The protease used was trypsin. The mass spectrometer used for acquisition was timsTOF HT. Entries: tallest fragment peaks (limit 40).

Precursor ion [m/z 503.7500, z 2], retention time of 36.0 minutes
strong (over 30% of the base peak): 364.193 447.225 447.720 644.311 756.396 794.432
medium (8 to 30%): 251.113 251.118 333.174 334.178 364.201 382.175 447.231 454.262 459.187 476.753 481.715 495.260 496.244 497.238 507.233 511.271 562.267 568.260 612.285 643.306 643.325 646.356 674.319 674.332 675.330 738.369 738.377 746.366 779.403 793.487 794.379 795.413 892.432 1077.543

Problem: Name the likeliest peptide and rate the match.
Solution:
1) [Acetyl]-AHIFYADK: 0.99

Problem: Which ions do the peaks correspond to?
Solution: b2 = 251.113, y3 = 333.174, b3 = 364.201, internal FYA = 382.175, y7++ = 447.231, internal IFYA = 495.260, y4 = 496.244, b4 = 511.271, y5 = 643.306, b5 = 674.332, y6-H2O = 738.377, y6 = 756.396

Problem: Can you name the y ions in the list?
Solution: y3, y4, y5, y6 and y7.